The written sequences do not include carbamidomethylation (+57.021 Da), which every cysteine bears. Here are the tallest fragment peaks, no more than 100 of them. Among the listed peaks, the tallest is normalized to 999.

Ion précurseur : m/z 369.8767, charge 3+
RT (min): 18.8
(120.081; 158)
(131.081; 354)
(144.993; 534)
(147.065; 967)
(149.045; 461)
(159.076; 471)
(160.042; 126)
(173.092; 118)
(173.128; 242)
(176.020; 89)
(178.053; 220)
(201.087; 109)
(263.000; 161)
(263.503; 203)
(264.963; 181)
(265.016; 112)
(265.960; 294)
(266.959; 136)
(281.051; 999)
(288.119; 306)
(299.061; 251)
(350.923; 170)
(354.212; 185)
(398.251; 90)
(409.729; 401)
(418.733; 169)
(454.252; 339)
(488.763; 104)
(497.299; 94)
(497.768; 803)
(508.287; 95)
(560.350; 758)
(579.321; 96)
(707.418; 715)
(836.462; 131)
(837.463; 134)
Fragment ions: 120.081 imm(F) | 173.128 a2 | 288.119 int SAE | 354.212 y6(2+) | 409.729 y7-18(2+) | 418.733 y7(2+) | 454.252 y8(2+) | 488.763 y9-18(2+) | 497.768 y9(2+) | 560.350 y5 | 707.418 y6 | 836.462 y7 | 837.463 y7+i
Proposed sequence: LSAEFGSLRK
Chance of being right: 0.85
Modified residues: none
Formula: C49H82N14O15
Monoisotopic mass: 1106.6084 Da
Error: -0.1 ppm
Intensity explained: 41%
Precursor neutral mass: 1106.608 Da

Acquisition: Sample conditions: material: biological traces on historical clothing; extract: SDS-PAGE single band, trypsin digest. The proteins had been digested by trypsin. Mass spectrometer used: Orbitrap Astral.